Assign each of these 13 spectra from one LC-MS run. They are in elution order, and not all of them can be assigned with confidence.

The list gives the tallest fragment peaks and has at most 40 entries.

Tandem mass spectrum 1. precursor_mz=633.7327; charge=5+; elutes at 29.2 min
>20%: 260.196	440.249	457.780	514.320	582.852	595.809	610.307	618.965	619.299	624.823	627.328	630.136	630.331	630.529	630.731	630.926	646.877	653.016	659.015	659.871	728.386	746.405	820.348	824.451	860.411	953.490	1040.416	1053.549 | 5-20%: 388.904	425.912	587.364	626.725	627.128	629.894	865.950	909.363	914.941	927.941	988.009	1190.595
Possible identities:
1. VRGVAMNPVEHPFGGGNH(ox)QHIGKPSTIRR - favoured
2. VRGVAM(ox)NPVEHPFGGGNHQHIGKPSTIRR - outside chance
3. VRGVAMNPVEHPFGGGNHQH(ox)IGKPSTIRR - outside chance
4. VRGVAMNPVEHP(ox)FGGGNHQHIGKPSTIRR - outside chance
From protein: Large ribosomal subunit protein uL2 (RPL8, P62917); Location: 199-227; Protein's organism: Homo sapiens; Neutral mass: 3163.627 Da
Peak identities, taking the likeliest candidate: 630.331 = precursor-NH3^5; 582.852 = y10++; 630.529 = precursor-NH3^5 13C; 630.731 = precursor-NH3^5 13C2; 630.136 = precursor-H2O^5; 728.386 = b7; 1053.549 = b10; 457.780 = y8++; 514.320 = y9++; 630.926 = precursor-NH3^5 13C3; 595.809 = b11++; 646.877 = y11++; 860.411 = b17++; 659.015 = y18+++; 388.904 = y10+++; 927.941 = b18-H2O++; 1190.595 = b11; 865.950 = y16++; 988.009 = y18++

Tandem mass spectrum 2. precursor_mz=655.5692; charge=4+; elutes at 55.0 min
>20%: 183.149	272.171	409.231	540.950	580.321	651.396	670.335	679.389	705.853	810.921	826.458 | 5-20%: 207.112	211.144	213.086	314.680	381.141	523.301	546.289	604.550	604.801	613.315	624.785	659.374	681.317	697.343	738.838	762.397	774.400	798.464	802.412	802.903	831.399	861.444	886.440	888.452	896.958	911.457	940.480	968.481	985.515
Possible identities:
1. GFHQEVFLGKDLGGFDEDAEPRR - probable
Calculated monoisotopic mass: 2618.2514 Da; Bond coverage: 5 of 22; From protein: 45 kDa calcium-binding protein (SDF4, Q9BRK5); Location: 76-98; Protein's organism: Homo sapiens; Neutral mass: 2618.248 Da
Peak identities: 705.853 = b13-H2O++; 738.838 = y13++; 940.480 = b8-H2O; 624.785 = y11++; 831.399 = y15++; 604.801 = y21++++ 13C; 604.550 = y21++++; 314.680 = y5++

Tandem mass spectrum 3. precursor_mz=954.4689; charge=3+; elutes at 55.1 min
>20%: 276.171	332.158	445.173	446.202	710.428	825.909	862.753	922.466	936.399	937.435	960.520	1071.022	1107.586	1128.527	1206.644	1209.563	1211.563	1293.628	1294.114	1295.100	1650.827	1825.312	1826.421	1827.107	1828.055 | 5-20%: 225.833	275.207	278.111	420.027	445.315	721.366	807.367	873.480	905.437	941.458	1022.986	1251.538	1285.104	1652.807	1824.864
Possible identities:
1. FKPAYNPYTEPSMEVFSYHQGLKK - probable
Calculated monoisotopic mass: 2860.3894 Da; Bond coverage: 11 of 23; From protein: Phenylalanine--tRNA ligase alpha subunit (FARSA, Q9Y285); Location: 405-428; Protein's organism: Homo sapiens; Neutral mass: 2860.385 Da
Peak identities: 1071.022 = y18++; 446.202 = int. PAYN; 1294.114 = b22++; 276.171 = b2; 1107.586 = y9; 1293.628 = y22++; 1650.827 = y14; 332.158 = int. PAY; 960.520 = y8; 825.909 = y14++; 710.428 = y6; 1209.563 = y20++; 1211.563 = b10; 445.173 = int. EPSM; 1206.644 = y10; 445.315 = y4; 873.480 = y7; 275.207 = y2; 1285.104 = b22-H2O++; 278.111 = int. YN; 721.366 = b6

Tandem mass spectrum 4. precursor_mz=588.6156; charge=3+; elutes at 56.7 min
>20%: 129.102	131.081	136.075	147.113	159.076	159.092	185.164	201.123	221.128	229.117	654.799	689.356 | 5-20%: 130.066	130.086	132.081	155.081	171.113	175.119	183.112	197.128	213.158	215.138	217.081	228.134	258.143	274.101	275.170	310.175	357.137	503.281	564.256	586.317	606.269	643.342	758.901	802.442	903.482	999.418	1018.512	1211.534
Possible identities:
1. VEINPPDDMEWKKY - probable
Calculated monoisotopic mass: 1762.8236 Da; Bond coverage: 4 of 13; From protein: Protein SGT1 homolog (SUGT1, Q9Y2Z0); Location: 352-365; Protein's organism: Homo sapiens; Neutral mass: 1762.825 Da
Peak identities: 229.117 = b2; 201.123 = a2; 654.799 = y10++; 159.092 = imm W; 136.075 = imm Y; 310.175 = y2; 606.269 = y9++; 1211.534 = y9

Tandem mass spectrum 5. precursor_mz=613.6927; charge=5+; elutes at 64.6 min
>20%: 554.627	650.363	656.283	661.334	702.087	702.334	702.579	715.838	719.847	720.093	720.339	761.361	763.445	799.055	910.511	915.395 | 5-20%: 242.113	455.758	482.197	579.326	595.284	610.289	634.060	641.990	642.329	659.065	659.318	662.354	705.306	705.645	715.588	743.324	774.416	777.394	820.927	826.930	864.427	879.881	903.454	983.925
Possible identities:
1. STAGDTHLGGEDFDNRMVNHFIAEFKR - probable
Calculated monoisotopic mass: 3063.4257 Da; Bond coverage: 9 of 26; From protein: Heat shock cognate 71 kDa protein (HSPA8, P11142); Location: 221-247; Protein's organism: Homo sapiens; Neutral mass: 3063.427 Da
Peak identities: 763.445 = y6; 650.363 = y5; 761.361 = y19+++; 910.511 = y7; 554.627 = y13+++; 799.055 = y20+++; 242.113 = b3-H2O; 642.329 = y15+++ 13C; 610.289 = precursor-NH3^5; 774.416 = y12++; 579.326 = y4; 455.758 = y7++; 641.990 = y15+++

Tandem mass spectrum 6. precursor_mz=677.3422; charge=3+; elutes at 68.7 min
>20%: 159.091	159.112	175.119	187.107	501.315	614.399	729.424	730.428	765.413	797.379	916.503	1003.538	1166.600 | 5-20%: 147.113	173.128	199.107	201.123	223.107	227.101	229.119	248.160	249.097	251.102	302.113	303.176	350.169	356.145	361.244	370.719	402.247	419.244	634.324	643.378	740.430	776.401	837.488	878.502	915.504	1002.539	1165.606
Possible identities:
1. GETKAFYPEEISSMVLTK - probable
Calculated monoisotopic mass: 2029.0078 Da; Bond coverage: 7 of 17; From protein: Heat shock 70 kDa protein 1A (HSPA1A, P0DMV8); Location: 109-126; Protein's organism: Homo sapiens; Neutral mass: 2029.005 Da
Peak identities: 765.413 = y7; 797.379 = b7; 878.502 = y8; 248.160 = y2; 147.113 = y1; 361.244 = y3; 634.324 = b6
Probable second peptide in the scan: SVYSWDIVVQR, charge 2, m/z 676.35; its peaks: 175.119 = y1; 187.107 = b2; 303.176 = y2; 350.169 = b3; 402.247 = y3; 501.315 = y4; 614.399 = y5; 729.424 = y6; 915.504 = y7; 1002.539 = y8; 1165.606 = y9

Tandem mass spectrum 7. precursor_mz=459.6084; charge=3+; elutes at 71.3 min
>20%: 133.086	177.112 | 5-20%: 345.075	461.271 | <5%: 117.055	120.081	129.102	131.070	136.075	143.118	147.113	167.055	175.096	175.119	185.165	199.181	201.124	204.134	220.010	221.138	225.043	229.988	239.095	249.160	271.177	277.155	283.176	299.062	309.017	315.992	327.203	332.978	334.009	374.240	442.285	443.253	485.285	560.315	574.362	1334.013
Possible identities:
1. YILVTGGVISGIGK - probable
Calculated monoisotopic mass: 1375.8075 Da; Bond coverage: 6 of 13; Neutral mass: 1375.803 Da
Peak identities: 461.271 = y5; 136.075 = imm Y; 249.160 = a2; 204.134 = y2; 574.362 = y6; 129.102 = y1-H2O; 485.285 = y11-H2O++; 147.113 = y1; 374.240 = y4; 277.155 = b2

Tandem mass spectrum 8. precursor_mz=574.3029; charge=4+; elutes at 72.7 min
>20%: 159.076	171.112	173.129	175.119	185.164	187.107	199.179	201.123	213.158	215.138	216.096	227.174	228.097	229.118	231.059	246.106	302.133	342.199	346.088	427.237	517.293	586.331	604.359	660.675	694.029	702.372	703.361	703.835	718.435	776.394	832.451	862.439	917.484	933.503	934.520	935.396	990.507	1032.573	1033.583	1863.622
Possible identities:
1. SGAVEETFRIVKDSLSDDVVK - uncertain
Neutral mass: 2293.182 Da
Peak identities: 173.129 = y3++; 216.096 = b3; 990.507 = y17++; 660.675 = y17+++; 862.439 = y8; 917.484 = y16-NH3++

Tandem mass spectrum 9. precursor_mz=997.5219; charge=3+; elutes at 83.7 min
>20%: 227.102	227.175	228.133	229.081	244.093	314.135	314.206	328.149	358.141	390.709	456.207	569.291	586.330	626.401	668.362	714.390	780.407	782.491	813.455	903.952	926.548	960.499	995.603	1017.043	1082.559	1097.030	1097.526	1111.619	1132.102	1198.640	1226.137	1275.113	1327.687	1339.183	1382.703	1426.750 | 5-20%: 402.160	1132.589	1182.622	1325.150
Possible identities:
1. LISPESTVMLLEAQAATGGIIDPHRNEK - probable
Calculated monoisotopic mass: 2989.5543 Da; Bond coverage: 10 of 27; From protein: Desmoplakin (DSP, P15924); Location: 2039-2066; Protein's organism: Homo sapiens; Neutral mass: 2989.544 Da
Peak identities: 780.407 = y6; 227.175 = b2; 1082.559 = y20++; 1382.703 = y26++; 1339.183 = y25++; 960.499 = y18++; 390.709 = y6++; 1226.137 = y23++; 1017.043 = y19++; 903.952 = y17++; 314.135 = int. SPE; 228.133 = int. GGI; 314.206 = b3; 1132.102 = y21++; 1182.622 = y22++

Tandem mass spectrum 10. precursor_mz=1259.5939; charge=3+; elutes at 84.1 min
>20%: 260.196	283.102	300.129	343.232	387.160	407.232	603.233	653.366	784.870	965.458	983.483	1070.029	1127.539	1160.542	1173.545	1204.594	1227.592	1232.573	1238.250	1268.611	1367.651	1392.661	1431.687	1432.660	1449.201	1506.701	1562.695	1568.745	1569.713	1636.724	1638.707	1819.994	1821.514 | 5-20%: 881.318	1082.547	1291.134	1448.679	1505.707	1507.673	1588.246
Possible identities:
1. NNASTDYDLSDKSINPLGGFVHYGEVTNDFVM(ox)LK - probable
Calculated monoisotopic mass: 3775.7676 Da; Bond coverage: 13 of 33; From protein: Large ribosomal subunit protein uL3 (RPL3, P39023); Location: 301-334; Protein's organism: Homo sapiens; Neutral mass: 3775.760 Da
Peak identities: 300.129 = b3; 1268.611 = y11; 407.232 = y3; 1238.250 = precursor-CH4SO+++; 1431.687 = y12; 1070.029 = y19++; 784.870 = y13++; 1568.745 = y13; 653.366 = y5; 1638.707 = b15; 1173.545 = b22++; 343.232 = y3-CH4SO; 603.233 = b6; 260.196 = y2; 387.160 = b4; 283.102 = b3-NH3; 983.483 = y8; 1562.695 = b29++; 881.318 = b8; 1082.547 = y9

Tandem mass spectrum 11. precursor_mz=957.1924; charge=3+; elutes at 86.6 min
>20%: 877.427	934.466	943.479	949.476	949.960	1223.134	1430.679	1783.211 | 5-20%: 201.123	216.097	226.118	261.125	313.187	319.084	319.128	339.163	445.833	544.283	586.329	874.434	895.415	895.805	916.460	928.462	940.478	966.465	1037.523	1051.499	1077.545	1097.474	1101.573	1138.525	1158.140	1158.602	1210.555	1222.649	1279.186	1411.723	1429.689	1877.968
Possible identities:
1. LAQLELENKELRELLSISSESLQAR - probable
Calculated monoisotopic mass: 2868.5557 Da; Bond coverage: 6 of 24; From protein: Suppressor of IKBKE 1 (SIKE1, Q9BRV8); Location: 170-194; Protein's organism: Homo sapiens; Neutral mass: 2868.555 Da
Peak identities: 877.427 = y8; 313.187 = b3; 1077.545 = y10; 1279.186 = y22++; 1158.140 = y20++; 1222.649 = y21++; 1101.573 = y19++

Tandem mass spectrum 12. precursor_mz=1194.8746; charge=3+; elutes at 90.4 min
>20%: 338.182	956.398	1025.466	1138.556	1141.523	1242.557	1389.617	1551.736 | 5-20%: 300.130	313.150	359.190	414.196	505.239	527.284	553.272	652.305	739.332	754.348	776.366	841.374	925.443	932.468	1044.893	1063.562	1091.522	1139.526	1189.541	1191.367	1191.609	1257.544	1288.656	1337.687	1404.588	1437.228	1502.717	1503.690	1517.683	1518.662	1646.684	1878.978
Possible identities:
1. (ac)-M(ox)NGQLNGFHEAFIEEGTFLFTSESVGEGHPDK - probable
Calculated monoisotopic mass: 3581.6045 Da; Bond coverage: 11 of 31; From protein: S-adenosylmethionine synthase isoform type-2 (MAT2A, P31153); Location: 1-32; Protein's organism: Homo sapiens; Neutral mass: 3581.602 Da
Peak identities: 1389.617 = y13; 1242.557 = y12; 1141.523 = y11; 925.443 = y9; 1517.683 = b13; 1502.717 = y14; 739.332 = y7; 1404.588 = b12; 359.190 = y3; 652.305 = b6-CH4SO; 300.130 = int. NGQ; 1257.544 = b11; 553.272 = y5

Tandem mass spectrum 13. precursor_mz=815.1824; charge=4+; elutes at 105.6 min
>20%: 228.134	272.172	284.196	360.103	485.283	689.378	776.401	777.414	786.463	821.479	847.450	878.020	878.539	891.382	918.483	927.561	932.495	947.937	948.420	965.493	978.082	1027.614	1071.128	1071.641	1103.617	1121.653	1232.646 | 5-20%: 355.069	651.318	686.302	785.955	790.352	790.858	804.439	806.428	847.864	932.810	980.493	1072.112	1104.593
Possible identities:
1. VQDDEVGDGTTSVTVLAAELLREAESLIAKK - probable
Calculated monoisotopic mass: 3256.7038 Da; Bond coverage: 10 of 30; From protein: T-complex protein 1 subunit beta (CCT2, P78371); Location: 90-120; Protein's organism: Homo sapiens; Neutral mass: 3256.700 Da
Peak identities: 978.082 = y18++; 878.020 = y16++; 821.479 = y15++; 228.134 = b2; 927.561 = y17++; 1121.653 = y21++; 1027.614 = y19++; 786.463 = y14++ 13C; 284.196 = int. VLA; 1071.128 = y20++; 360.103 = int. DDE; 686.302 = b6; 785.955 = y14++

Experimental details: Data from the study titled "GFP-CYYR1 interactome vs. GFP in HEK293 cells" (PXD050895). The sample was prepared from Homo sapiens. Sample conditions: strain: HEK293; material: cell lysate; extract: GFP-Trap affinity pull-down. The enzyme used for digestion was trypsin. Fragmentation: HCD; instrument: Q Exactive HF-X.